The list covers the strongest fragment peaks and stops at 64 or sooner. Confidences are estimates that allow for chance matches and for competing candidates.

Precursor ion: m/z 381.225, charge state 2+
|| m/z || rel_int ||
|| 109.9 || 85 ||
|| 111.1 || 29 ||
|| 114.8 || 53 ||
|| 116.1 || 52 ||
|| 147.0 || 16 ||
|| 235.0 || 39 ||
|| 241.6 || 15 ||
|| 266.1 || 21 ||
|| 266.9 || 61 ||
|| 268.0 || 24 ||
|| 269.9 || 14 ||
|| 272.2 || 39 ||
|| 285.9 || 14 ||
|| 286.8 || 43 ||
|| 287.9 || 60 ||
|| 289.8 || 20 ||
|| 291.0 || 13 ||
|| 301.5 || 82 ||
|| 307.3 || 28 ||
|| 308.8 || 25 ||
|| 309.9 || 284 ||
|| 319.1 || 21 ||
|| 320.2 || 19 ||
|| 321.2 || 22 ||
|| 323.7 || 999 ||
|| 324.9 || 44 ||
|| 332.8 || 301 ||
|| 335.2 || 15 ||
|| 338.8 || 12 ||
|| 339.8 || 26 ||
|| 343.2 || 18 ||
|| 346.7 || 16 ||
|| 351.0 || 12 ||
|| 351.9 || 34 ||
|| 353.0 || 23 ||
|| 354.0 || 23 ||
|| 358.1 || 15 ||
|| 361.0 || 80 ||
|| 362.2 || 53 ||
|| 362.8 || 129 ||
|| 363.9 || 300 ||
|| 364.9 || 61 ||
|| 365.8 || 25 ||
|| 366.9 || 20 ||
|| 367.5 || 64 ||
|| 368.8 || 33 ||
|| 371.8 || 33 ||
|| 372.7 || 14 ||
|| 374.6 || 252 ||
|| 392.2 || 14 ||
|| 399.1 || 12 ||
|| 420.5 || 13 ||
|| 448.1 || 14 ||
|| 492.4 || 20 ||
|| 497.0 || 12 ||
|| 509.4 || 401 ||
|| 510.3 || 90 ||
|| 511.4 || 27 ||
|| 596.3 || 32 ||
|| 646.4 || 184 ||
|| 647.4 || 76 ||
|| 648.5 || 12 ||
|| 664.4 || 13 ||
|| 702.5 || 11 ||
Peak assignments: y1 = 116.1, b5 = 509.4, b6 = 646.4, b6 2+ = 323.7, y2-H2O = 235.0, Imm-H = 109.9, b5 isotope = 510.3, b6 isotope = 647.4
Candidates, best first:
1. RLPAAHP: uncertain
Measured neutral mass: 760.435 Da

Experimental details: Sample organism: Mus musculus. Recorded for this sample: material: brain cortex; time: embryonic day 18. Cleavage enzyme: trypsin. Mass spectrometer: Orbitrap Exploris 480. Fragmentation method: CID. Expect fragment mass errors of up to 0.5 m/z.